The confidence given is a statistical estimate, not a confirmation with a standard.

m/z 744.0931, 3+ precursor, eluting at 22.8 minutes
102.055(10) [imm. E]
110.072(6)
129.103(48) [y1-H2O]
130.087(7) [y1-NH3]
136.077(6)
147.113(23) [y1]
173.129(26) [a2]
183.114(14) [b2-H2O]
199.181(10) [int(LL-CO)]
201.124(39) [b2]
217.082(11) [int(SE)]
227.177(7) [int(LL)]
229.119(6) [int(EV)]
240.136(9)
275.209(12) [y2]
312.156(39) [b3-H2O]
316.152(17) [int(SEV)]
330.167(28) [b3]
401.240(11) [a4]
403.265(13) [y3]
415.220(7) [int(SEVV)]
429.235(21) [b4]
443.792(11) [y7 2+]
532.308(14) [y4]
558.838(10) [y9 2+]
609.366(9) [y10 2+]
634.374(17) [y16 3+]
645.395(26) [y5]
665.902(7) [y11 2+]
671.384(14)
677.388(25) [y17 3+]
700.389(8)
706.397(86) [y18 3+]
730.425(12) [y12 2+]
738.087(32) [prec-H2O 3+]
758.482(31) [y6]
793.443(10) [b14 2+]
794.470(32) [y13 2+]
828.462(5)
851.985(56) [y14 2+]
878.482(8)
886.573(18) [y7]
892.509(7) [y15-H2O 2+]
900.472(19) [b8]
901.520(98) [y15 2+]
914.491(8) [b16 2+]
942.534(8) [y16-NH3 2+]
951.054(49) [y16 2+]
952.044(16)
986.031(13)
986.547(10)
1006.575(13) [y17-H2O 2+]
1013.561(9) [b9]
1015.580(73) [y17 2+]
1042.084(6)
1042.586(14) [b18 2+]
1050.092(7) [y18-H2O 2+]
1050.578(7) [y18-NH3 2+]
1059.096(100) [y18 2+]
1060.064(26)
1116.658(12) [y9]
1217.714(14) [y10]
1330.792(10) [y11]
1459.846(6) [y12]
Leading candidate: ISEVVDKEITTEKLLEQKK - 0.99
Modifications: none
Calculated monoisotopic mass: 2229.2468 Da
Explained intensity: 90%
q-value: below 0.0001

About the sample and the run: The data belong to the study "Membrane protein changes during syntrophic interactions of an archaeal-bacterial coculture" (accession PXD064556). Organisms in this study: Nitratidesulfovibrio vulgaris str. Hildenborough and Methanococcus maripaludis S2. The protease here was trypsin. Spectra from Orbitrap Exploris 480, fragmentation method HCD.